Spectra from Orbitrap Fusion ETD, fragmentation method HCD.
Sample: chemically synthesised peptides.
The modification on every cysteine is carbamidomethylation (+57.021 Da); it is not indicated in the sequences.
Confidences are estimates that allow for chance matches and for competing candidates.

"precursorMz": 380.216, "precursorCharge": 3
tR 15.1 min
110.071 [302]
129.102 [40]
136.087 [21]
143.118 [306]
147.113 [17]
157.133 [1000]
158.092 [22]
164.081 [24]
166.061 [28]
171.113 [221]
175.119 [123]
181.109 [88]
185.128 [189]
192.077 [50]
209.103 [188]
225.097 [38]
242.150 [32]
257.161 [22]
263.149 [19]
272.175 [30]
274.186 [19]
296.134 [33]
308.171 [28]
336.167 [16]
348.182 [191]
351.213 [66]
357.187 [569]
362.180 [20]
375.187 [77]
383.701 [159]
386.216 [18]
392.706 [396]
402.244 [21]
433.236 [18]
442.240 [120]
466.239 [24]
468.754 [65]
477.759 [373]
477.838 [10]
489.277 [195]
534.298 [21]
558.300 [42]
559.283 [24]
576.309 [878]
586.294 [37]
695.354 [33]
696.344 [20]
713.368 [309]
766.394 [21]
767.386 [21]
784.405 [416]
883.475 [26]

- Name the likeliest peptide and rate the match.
  * AIAVAHSSQVR [0.99]

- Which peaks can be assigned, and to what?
  110.071 [H immonium], 143.118 [int AV-CO], 157.133 [a2], 158.092 [y1-NH3], 171.113 [int AV], 175.119 [y1], 181.109 [int AH-CO], 185.128 [b2], 209.103 [int AH], 225.097 [int HS], 242.150 [int AVA], 257.161 [y2-NH3], 274.186 [y2], 296.134 [int AHS], 308.171 [int VAH], 348.182 [y6-H2O^2+], 357.187 [y6^2+], 383.701 [y7-H2O^2+], 392.706 [y7^2+], 402.244 [y3], 442.240 [y8^2+], 468.754 [y9-H2O^2+], 477.759 [y9^2+], 489.277 [y4], 534.298 [y10^2+], 558.300 [y5-H2O], 559.283 [y5-NH3], 576.309 [y5], 695.354 [y6-H2O], 696.344 [y6-NH3], 713.368 [y6], 766.394 [y7-H2O], 767.386 [y7-NH3], 784.405 [y7], 883.475 [y8]